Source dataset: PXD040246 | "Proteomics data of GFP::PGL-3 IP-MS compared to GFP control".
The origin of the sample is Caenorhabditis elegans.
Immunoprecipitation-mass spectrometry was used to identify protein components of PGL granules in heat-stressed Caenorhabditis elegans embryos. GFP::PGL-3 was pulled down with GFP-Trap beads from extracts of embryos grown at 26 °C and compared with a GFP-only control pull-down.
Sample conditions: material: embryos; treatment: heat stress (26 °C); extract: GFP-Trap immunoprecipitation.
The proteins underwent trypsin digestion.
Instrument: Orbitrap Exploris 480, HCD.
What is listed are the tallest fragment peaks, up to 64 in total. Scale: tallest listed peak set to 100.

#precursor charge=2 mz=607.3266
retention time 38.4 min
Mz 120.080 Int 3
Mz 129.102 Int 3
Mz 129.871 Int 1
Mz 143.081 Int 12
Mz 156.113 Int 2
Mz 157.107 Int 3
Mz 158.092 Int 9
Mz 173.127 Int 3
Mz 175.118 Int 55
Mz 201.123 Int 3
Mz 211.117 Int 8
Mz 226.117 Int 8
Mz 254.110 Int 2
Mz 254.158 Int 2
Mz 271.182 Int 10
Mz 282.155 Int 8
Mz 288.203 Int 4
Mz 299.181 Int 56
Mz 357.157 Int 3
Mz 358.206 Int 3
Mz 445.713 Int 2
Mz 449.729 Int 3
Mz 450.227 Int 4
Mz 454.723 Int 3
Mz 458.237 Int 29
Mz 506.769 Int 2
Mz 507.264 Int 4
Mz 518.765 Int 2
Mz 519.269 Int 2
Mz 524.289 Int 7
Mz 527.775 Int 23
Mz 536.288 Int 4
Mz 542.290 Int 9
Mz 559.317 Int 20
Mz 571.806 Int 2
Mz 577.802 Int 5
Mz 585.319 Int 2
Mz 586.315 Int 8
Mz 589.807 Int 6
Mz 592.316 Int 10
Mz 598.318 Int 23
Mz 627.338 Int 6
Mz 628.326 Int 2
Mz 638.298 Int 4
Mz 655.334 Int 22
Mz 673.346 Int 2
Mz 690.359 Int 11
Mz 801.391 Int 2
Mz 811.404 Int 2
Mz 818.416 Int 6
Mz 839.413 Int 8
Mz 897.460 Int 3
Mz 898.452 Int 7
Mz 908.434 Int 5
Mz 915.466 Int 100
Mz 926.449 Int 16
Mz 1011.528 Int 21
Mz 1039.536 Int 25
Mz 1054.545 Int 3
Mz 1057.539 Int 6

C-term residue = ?
Arginine (R).

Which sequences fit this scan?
{"AARPQMPSSLR": "99%"}

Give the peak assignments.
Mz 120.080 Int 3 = none
Mz 129.102 Int 3 = none
Mz 129.871 Int 1 = none
Mz 143.081 Int 12 = b2
Mz 156.113 Int 2 = none
Mz 157.107 Int 3 = y1-18
Mz 158.092 Int 9 = y1-17
Mz 173.127 Int 3 = internal-SL-28
Mz 175.118 Int 55 = y1
Mz 201.123 Int 3 = internal-SL
Mz 211.117 Int 8 = none
Mz 226.117 Int 8 = internal-PQ
Mz 254.110 Int 2 = none
Mz 254.158 Int 2 = internal-RP
Mz 271.182 Int 10 = none
Mz 282.155 Int 8 = b3-17
Mz 288.203 Int 4 = y2
Mz 299.181 Int 56 = b3
Mz 357.157 Int 3 = internal-PQM
Mz 358.206 Int 3 = y3-17
Mz 445.713 Int 2 = none
Mz 449.729 Int 3 = y8-17^2+
Mz 450.227 Int 4 = none
Mz 454.723 Int 3 = b9-18^2+
Mz 458.237 Int 29 = y8^2+
Mz 506.769 Int 2 = none
Mz 507.264 Int 4 = b5-17
Mz 518.765 Int 2 = none
Mz 519.269 Int 2 = none
Mz 524.289 Int 7 = b5
Mz 527.775 Int 23 = y9-17^2+
Mz 536.288 Int 4 = y9^2+
Mz 542.290 Int 9 = y5-17
Mz 559.317 Int 20 = y5
Mz 571.806 Int 2 = y10^2+
Mz 577.802 Int 5 = none
Mz 585.319 Int 2 = none
Mz 586.315 Int 8 = none
Mz 589.807 Int 6 = none
Mz 592.316 Int 10 = none
Mz 598.318 Int 23 = p-18^2+
Mz 627.338 Int 6 = a6
Mz 628.326 Int 2 = none
Mz 638.298 Int 4 = b6-17
Mz 655.334 Int 22 = b6
Mz 673.346 Int 2 = none
Mz 690.359 Int 11 = y6
Mz 801.391 Int 2 = y7-17
Mz 811.404 Int 2 = none
Mz 818.416 Int 6 = y7
Mz 839.413 Int 8 = b8
Mz 897.460 Int 3 = y8-18
Mz 898.452 Int 7 = y8-17
Mz 908.434 Int 5 = b9-18
Mz 915.466 Int 100 = y8
Mz 926.449 Int 16 = b9
Mz 1011.528 Int 21 = none
Mz 1039.536 Int 25 = b10
Mz 1054.545 Int 3 = y9-17
Mz 1057.539 Int 6 = none

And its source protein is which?
Vitellogenin-3 (vit-3, Q9N4J2), residues 1131 to 1141; number of other genes with the same peptide: 2.

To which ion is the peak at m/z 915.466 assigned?
The identity of the m/z 915.466 peak is y8: the last 8 residues (PQMPSSLR), charge 1+.

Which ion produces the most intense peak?
Ion y8 is the peak at m/z 915.466: the last 8 residues (PQMPSSLR), charge 1+.